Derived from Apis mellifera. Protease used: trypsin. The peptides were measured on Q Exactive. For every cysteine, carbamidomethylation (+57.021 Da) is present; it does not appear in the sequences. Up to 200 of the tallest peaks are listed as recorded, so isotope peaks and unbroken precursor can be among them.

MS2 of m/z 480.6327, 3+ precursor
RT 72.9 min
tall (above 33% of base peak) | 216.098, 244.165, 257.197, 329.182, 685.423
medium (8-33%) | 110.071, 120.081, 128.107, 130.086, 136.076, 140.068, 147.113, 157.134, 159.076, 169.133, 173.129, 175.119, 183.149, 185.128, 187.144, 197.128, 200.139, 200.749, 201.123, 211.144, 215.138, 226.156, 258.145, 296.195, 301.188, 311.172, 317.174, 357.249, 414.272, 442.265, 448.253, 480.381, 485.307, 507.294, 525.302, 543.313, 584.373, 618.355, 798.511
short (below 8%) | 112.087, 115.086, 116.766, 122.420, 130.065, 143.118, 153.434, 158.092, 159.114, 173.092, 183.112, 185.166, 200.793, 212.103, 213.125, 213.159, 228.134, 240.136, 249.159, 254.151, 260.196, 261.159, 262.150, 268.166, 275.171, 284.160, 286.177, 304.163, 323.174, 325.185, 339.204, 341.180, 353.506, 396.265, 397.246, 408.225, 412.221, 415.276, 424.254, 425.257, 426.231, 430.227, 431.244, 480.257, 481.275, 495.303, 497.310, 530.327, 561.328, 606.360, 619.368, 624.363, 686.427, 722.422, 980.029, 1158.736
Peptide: VTIATGVITNILPK
Assignment confidence: 0.98
Modified residues: none
Monoisotopic mass: 1438.8759 Da
Precursor mass error: +0.2 ppm
Intensity explained: 43%
Bonds covered: 8 of 13
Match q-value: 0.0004
Species: Apis mellifera
Order not shown by the fragments: V1-T2, I3-G6, N10-I11
Marked peaks:
- y1, 147.113
- y2, 244.165
- y3, 357.249
- y5, 584.373
- y6, 685.423
- y7, 798.511
- b2, 201.123
- b6, 543.313
- y1-NH3, 130.086
- y2-H2O, 226.156
- b2-H2O, 183.112
- b3-H2O, 296.195
- b6-H2O, 525.302
- a2, 173.129
- int(TGV-H2O), 240.136
- int(TGV), 258.145
- int(TIA-H2O), 268.166
- int(TIA), 286.177
- int(ITN-H2O), 311.172
- int(ITN), 329.182
- int(ITNI), 442.265
- y6+i, 686.427